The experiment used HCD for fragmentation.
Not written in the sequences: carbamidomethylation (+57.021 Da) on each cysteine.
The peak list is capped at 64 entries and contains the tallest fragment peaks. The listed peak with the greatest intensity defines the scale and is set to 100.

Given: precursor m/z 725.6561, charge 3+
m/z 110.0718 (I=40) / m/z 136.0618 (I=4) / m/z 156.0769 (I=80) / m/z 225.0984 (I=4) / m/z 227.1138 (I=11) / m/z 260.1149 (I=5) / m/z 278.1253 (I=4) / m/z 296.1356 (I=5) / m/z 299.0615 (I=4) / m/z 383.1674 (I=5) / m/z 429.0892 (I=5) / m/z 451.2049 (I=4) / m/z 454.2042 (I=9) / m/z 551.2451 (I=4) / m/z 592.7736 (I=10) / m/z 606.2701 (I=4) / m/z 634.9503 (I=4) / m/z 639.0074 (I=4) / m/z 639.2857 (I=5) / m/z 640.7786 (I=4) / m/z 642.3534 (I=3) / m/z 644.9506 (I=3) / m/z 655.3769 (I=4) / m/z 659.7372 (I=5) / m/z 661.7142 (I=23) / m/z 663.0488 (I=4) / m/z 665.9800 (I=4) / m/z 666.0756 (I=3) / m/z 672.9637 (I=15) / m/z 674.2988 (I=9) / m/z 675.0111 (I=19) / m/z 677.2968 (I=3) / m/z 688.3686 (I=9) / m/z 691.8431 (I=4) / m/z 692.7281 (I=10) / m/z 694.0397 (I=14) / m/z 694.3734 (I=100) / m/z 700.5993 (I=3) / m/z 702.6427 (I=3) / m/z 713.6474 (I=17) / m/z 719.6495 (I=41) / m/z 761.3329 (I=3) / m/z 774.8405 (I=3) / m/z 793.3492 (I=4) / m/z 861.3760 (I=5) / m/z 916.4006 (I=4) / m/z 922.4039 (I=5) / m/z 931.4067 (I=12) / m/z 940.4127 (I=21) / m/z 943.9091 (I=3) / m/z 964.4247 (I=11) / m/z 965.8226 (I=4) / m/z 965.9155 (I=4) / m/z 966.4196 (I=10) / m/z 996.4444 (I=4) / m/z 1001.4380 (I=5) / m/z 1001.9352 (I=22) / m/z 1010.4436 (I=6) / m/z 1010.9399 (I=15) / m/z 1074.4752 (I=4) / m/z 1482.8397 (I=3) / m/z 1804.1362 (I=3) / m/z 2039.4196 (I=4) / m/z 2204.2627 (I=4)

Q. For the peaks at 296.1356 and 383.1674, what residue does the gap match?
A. The gap amounts to 87.0318; the matching residue is serine (S) at residue mass 87.0320.

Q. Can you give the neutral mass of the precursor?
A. A neutral mass of 2173.946 Da follows from (m/z − 1.00728) × 3.

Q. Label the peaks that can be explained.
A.
y1 156.0769
y2 227.1138
y4 451.2049
y6 639.2857
y9 964.4247
y10++ 551.2451
y16++ 861.3760
y18++ 940.4127
y19+++ 672.9637
b3 296.1356
b4 383.1674
b5 454.2042
b9 916.4006
b11 1074.4752
b12++ 606.2701
b18++ 931.4067
b20++ 1010.4436
b3-H2O 278.1253
b8-H2O 761.3329
b13-H2O++ 640.7786
b18-H2O++ 922.4039
b19-H2O++ 965.9155
b20-H2O++ 1001.4380
parent-H2O+++ 719.6495
internal-SH 225.0984
imm(H) 110.0718

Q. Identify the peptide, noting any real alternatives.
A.
1) ASHSAHSTHSAHSTHSTHSAH 99%